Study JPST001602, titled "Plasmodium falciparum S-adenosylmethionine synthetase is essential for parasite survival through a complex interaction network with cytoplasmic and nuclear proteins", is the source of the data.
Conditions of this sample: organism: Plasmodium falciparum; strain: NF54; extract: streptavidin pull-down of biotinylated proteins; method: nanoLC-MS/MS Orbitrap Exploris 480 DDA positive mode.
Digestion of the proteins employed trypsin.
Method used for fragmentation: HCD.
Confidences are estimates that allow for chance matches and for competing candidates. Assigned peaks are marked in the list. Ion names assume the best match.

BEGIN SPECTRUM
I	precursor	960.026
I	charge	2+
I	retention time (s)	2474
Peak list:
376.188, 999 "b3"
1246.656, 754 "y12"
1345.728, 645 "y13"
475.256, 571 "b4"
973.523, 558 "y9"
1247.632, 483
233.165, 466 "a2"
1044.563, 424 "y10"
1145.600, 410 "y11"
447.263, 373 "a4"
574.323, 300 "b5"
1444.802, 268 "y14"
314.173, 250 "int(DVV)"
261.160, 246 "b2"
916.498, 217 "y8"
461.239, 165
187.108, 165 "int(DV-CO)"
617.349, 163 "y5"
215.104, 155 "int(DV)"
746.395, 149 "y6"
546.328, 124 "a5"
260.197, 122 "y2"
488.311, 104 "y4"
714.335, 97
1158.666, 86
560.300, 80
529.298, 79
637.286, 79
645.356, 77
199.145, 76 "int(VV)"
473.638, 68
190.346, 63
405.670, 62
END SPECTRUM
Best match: FIDVVVTTAGGIEEDIIK 99%
Chemical formula: C87H143N19O29
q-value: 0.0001
Measured neutral mass: 1918.037 Da